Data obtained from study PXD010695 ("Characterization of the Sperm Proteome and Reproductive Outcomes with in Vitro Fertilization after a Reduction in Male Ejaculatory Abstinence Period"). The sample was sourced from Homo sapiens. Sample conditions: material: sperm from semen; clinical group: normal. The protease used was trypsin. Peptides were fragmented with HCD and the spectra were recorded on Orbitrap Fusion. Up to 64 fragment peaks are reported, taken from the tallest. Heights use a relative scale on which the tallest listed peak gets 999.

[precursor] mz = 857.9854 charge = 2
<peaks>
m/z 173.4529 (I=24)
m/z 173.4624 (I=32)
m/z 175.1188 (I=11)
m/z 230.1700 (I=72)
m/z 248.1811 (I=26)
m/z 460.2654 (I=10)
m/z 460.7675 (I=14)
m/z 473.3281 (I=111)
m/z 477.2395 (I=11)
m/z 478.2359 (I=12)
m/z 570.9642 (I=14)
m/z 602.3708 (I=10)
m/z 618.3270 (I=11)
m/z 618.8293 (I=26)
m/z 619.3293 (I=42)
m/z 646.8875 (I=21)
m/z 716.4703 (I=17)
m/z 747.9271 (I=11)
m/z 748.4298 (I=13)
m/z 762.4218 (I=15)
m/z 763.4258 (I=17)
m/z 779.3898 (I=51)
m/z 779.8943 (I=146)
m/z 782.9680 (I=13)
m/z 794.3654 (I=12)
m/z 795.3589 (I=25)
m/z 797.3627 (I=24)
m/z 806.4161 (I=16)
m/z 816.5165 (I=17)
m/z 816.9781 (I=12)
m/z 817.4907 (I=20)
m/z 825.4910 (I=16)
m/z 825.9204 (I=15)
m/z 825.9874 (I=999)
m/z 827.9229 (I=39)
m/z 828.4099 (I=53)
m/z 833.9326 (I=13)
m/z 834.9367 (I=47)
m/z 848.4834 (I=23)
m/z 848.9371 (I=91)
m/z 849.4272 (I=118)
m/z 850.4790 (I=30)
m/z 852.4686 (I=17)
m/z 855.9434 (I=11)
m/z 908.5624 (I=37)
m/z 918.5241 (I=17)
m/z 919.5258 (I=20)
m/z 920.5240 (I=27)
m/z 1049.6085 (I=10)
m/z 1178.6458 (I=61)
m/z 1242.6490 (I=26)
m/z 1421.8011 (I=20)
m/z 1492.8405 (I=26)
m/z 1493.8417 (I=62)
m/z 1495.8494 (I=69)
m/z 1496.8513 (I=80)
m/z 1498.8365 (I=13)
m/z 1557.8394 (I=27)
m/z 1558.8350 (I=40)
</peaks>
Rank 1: (+229.16)-EK(+229.16)M(+15.99)YSEPK(+229.16) - 90%
Modifications: a TMT 6/10/11-plex tag on the N-terminus, a TMT 6/10/11-plex tag on K2, oxidation on M3 and a TMT 6/10/11-plex tag on K8
Molecular formula: C68[13C]12H130N13[15N]3O22S
Theoretical neutral mass: 1713.9580 Da
Share of listed intensity explained: 46%
Taxon: Homo sapiens
Residues the ladder does not order: E1-K2, Y4-S5, P7-K8
Assigned peaks:
m/z 230.17: tag ion
m/z 473.33: y2
m/z 602.37: y3
m/z 716.47: b2
m/z 825.99: prec-CH4SO^2+
m/z 852.47: y5
m/z 1049.61: b5-CH4SO
m/z 1178.65: b6-CH4SO
m/z 1242.65: b6